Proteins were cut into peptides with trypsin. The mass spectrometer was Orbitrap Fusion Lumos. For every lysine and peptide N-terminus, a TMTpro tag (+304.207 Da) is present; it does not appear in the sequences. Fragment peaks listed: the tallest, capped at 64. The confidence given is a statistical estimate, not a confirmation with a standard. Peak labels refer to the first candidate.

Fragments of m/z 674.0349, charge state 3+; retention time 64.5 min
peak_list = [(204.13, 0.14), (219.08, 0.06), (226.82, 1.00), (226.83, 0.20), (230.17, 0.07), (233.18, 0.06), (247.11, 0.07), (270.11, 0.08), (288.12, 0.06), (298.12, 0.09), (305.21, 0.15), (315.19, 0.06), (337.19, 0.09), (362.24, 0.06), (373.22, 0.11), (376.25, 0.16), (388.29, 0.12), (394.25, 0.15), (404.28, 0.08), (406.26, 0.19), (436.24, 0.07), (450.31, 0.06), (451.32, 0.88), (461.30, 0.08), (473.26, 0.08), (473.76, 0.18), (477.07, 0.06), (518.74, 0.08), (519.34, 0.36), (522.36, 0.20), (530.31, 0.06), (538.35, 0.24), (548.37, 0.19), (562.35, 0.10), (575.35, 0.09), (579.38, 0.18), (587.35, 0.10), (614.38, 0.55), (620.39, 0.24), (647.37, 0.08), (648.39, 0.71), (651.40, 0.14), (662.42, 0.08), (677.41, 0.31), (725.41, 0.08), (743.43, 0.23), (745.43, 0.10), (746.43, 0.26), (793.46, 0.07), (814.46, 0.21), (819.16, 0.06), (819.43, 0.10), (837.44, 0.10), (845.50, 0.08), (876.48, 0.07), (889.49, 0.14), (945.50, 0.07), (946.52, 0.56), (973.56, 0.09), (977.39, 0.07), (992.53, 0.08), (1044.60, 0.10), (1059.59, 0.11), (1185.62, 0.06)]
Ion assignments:
y1+ +K: 451.32
y2+ +Y: 614.38
y3+ +E: 743.43
y4+ +A: 814.46
b1+ +T: 406.26
b2+ +I: 519.34
b3+ +T: 620.39
b4+ +G: 677.41
b6+ +PN(deam): 889.49
b7+ +G: 946.52
b8+ +L: 1059.59
y3-H2O+: 725.41
internal GPN(deam): 270.11
whole tag: 305.21
ID: TITGPN(deam)GLM(ox)AEYK - confident, 98%
Modified residues: deamidation on N6 and oxidation on M9; Molecular formula: C77[13C]14H148N16[15N]4O28S; Explained intensity: 38%; Cleavages seen: 11 of 12; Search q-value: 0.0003; Stretches of unproven order: P5-N6